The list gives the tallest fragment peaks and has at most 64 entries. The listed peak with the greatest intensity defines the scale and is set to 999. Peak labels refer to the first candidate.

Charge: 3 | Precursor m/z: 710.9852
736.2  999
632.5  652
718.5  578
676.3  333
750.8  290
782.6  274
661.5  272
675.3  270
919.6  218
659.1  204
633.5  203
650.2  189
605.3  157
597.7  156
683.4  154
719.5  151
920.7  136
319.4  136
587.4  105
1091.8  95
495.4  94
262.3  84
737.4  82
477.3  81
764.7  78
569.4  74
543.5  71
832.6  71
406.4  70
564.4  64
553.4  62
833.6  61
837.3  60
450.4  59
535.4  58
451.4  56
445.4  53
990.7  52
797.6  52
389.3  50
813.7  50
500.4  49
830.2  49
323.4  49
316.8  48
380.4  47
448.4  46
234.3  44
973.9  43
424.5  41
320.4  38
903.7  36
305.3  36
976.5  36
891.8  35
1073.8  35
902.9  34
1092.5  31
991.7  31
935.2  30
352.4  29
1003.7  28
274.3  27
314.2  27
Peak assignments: y2+ at 262.3 | y3+ at 319.4 | y4+ at 448.4 | y5+ at 535.4 | y6+ at 632.5 | y6++ at 316.8 | y7++ at 352.4 | y8+ at 832.6 | y9+ at 919.6 | y10+ at 990.7 | y11+ at 1091.8 | y13++ at 659.1 | b2+ at 274.3 | b3+ at 389.3 | b5+ at 605.3 | b6+ at 718.5 | b14++ at 750.8 | b5-H2O+ at 587.4 | b7-H2O+ at 797.6 | y6+ isotope at 633.5 | b6+ isotope at 719.5 | y9+ isotope at 920.7 | y10+ isotope at 991.7
Proposed sequence: (cam)-SEDSELPPQTASEAPSEGSR
P(correct): 55%
Lower-ranked matches: SE(cam)DSELPPQTASEAPSEGSR (10%)
Positional isomers that this scan does not fully resolve.
Measured neutral mass: 2129.934 Da

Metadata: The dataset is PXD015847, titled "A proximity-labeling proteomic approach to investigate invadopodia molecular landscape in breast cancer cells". The sample material stems from Homo sapiens. The proteins were cleaved with trypsin. The instrument was LTQ Orbitrap Velos. Fragments were measured at unit resolution, so match them within 0.5 m/z.